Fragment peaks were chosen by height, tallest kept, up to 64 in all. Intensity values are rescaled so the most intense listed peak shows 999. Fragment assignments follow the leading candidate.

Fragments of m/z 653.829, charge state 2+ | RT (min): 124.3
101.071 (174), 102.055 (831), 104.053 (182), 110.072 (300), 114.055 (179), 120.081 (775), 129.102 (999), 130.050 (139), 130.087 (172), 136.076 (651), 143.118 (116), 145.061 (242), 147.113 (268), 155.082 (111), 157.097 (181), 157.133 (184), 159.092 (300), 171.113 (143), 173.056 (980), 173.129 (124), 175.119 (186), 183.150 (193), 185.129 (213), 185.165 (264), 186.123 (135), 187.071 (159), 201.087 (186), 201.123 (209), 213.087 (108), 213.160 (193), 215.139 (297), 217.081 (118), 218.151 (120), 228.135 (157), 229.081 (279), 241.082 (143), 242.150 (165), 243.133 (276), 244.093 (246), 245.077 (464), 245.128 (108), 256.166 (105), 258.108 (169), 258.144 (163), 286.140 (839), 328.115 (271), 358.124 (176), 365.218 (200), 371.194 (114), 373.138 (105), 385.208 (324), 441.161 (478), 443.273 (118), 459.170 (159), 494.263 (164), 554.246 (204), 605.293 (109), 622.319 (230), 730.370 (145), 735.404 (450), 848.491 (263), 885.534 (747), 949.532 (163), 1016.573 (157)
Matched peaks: 147.11 -> y1; 218.15 -> y2; 365.22 -> y3; 494.26 -> y4; 622.32 -> y5; 735.40 -> y6; 848.49 -> y7; 949.53 -> y8; 114.06 -> b1; 229.08 -> b2; 358.12 -> b3; 459.17 -> b4; 129.10 -> y1-H2O; 130.09 -> y1-NH3; 201.12 -> y2-NH3; 605.29 -> y5-NH3; 441.16 -> b4-H2O; 554.25 -> b5-H2O; 201.09 -> a2; 371.19 -> internal IQE; 101.07 -> Q immonium; 102.06 -> E immonium; 120.08 -> F immonium
Best candidate: [Acetyl]-ADETLIQEFAK
Conf.: near certain, 99%
Elemental formula: C58H91N13O21 | Calculated monoisotopic mass: 1305.6452 Da | Share of listed intensity explained: 40% | Bond coverage: 10 of 10 | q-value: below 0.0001 | Neutral mass: 1305.643 Da | Order not fixed by the main ion series: none

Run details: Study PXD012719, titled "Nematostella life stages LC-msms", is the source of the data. Source organism: Nematostella vectensis. The peptides result from digestion with trypsin. Data were collected with HCD fragmentation on Q Exactive.